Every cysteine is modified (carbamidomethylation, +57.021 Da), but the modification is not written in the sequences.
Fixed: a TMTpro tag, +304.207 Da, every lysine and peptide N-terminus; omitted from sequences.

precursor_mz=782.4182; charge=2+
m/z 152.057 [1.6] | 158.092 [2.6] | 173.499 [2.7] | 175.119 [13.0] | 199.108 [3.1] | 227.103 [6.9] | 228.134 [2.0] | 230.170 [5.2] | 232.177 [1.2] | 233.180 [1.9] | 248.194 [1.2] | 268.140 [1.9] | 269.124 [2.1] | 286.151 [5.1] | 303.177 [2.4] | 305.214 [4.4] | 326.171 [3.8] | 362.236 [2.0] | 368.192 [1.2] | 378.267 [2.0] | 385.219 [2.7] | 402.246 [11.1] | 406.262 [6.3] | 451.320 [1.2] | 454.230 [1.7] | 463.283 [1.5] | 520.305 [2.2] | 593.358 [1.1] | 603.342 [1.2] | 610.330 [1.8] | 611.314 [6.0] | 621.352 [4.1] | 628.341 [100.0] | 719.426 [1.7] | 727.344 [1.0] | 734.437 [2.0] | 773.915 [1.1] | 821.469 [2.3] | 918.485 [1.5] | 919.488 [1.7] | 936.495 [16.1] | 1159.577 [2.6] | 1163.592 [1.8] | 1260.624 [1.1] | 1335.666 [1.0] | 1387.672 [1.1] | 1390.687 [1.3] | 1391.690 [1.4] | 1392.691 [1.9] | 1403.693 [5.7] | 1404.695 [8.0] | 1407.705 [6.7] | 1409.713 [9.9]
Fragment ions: 175.12 [y1], 303.18 [y2], 402.25 [y3], 628.34 [y5], 406.26 [b1], 463.28 [b2], 520.31 [b3], 621.35 [b4], 734.44 [b5], 821.47 [b6], 936.50 [b7], 158.09 [y1-NH3], 286.15 [y2-NH3], 385.22 [y3-NH3], 610.33 [y5-H2O], 611.31 [y5-NH3], 603.34 [b4-H2O], 918.49 [b7-H2O], 378.27 [a1], 593.36 [a4], 199.11 [int(PE-CO)], 227.10 [int(PE)], 228.13 [int(VQ)], 326.17 [int(PEV)], 454.23 [int(PEVQ)], 305.21 [tag ion], 919.49 [b7-H2O isotope]
Putative peptide: TGGTLSDPEVQR
Estimated confidence: high
Modified residues: only the fixed ones | Calculated monoisotopic mass: 1562.8225 Da | Precursor mass error: -0.4 ppm | Backbone bonds with an ion: 10 of 11 | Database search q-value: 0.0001 | From protein: DENN domain containing 1A (Dennd1a, A0ABK0LPF5) | Position in protein: 76-87 | Precursor neutral mass: 1562.822 Da | Residues the ladder does not order: P8-E9

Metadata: The biological source of the sample is Rattus norvegicus. The sample: material: whole brain. Enzymatic digestion was performed using trypsin. Spectra were recorded on Orbitrap Fusion using HCD fragmentation.